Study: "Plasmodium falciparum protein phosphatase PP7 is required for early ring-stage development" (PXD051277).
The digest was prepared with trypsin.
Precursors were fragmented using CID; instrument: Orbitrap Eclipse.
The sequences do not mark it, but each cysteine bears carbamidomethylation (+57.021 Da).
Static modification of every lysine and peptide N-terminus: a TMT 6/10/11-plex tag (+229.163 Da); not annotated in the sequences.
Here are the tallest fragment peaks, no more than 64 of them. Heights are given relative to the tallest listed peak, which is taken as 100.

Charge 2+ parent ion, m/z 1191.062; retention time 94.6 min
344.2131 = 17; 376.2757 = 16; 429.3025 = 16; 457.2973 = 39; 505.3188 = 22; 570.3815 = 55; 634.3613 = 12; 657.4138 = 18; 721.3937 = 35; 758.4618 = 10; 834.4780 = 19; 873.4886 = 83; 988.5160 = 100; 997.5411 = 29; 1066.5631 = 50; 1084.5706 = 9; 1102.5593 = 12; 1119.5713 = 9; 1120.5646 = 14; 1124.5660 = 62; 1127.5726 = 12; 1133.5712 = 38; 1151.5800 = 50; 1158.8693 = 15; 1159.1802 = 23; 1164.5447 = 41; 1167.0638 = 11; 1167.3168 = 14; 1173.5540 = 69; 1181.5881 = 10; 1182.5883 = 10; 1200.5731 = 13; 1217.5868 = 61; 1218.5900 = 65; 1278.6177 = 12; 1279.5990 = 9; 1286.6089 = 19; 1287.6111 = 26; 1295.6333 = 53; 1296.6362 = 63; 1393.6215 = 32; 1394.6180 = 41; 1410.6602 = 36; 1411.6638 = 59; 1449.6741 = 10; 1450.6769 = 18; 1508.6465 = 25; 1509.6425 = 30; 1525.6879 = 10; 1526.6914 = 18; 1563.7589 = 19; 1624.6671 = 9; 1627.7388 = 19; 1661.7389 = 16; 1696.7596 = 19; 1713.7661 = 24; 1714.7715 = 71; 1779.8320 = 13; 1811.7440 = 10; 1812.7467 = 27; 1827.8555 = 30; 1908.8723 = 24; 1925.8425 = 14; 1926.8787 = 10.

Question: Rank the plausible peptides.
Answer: NIISTDDNDS(ph)YLSEEK
Chance of being right: 0.99

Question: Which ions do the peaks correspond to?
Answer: b7 (988.5160), b6 (873.4886), b9 iso1 (1218.5900), y9-H3PO4 iso1 (1296.6362), b9 (1217.5868), y10-H3PO4 iso1 (1411.6638), b3 (570.3815), y9-H3PO4 (1295.6333), y7-H3PO4 (1066.5631), y7 (1164.5447), y9 iso1 (1394.6180), b2 (457.2973), y10-H3PO4 (1410.6602), y4 (721.3937), y9 (1393.6215), y10 iso1 (1509.6425), y6 (997.5411), b10-H3PO4 iso1 (1287.6111), y10 (1508.6465), y13-H3PO4 (1713.7661), y2 (505.3188), y5 (834.4780), b10-H3PO4 (1286.6089), b4 (657.4138), y11-H3PO4 iso1 (1526.6914), b11-H3PO4 iso1 (1450.6769), b1 (344.2131), y1 (376.2757), a2 (429.3025), b8 (1102.5593), y3 (634.3613), b5 (758.4618), y11-H3PO4 (1525.6879), y8-H3PO4 iso1 (1182.5883), y8-H3PO4 (1181.5881), b11-H3PO4 (1449.6741), y13 (1811.7440)

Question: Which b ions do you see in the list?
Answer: b1, b2, b3, b4, b5, b6, b7, b8 and b9.

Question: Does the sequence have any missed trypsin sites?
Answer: The peptide contains none.

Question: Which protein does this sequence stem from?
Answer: SAP domain-containing protein, putative (PF3D7_0912500, C0H535), residues 189 to 204.

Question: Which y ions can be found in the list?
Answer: y1, y2, y3, y4, y5, y6, y7, y9, y10 and y13.